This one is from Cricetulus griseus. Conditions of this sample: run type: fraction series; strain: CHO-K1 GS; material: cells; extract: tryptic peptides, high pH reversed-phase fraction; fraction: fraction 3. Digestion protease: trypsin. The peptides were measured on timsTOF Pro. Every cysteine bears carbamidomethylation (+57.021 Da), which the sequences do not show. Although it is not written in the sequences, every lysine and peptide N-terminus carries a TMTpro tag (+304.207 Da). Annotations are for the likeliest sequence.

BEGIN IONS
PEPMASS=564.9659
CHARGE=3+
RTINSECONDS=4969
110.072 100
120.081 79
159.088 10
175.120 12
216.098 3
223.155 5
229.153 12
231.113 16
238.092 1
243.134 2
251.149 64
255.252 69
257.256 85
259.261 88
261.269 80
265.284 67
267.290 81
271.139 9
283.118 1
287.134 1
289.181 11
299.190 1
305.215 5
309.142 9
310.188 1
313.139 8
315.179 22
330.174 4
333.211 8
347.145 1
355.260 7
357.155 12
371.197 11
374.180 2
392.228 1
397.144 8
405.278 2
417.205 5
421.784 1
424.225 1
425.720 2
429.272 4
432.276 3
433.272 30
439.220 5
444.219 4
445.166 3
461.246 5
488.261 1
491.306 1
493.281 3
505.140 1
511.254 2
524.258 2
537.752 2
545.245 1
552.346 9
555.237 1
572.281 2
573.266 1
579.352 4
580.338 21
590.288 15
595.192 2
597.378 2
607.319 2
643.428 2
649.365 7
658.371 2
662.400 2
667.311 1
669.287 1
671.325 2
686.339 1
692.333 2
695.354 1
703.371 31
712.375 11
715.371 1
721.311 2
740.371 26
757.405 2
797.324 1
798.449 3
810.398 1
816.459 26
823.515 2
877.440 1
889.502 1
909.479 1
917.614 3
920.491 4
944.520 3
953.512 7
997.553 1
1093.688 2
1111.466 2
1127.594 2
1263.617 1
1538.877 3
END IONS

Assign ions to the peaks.
175.12 y1, 461.25 y4, 590.29 y5, 703.37 y6, 816.46 y7, 953.51 y8, 433.27 b1, 580.34 b2, 740.37 b3, 877.44 b4, 439.22 b4++, 330.17 y3-NH3, 444.22 y4-NH3, 572.28 y5-H2O, 573.27 y5-NH3, 287.13 y5-NH3++, 686.34 y6-NH3, 798.45 y7-H2O, 715.37 b9-H2O++, 405.28 a1, 552.35 a2, 712.38 a3, 445.17 FCH internal, 110.07 immonium H, 120.08 immonium F, 305.22 intact tag

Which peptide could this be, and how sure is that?
QFCHLIENTAR
Probability correct: 99%

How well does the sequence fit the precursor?
The calculated m/z is 564.9652, so the error is +1.2 ppm.

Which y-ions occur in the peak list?
y1, y4, y5, y6, y7 and y8.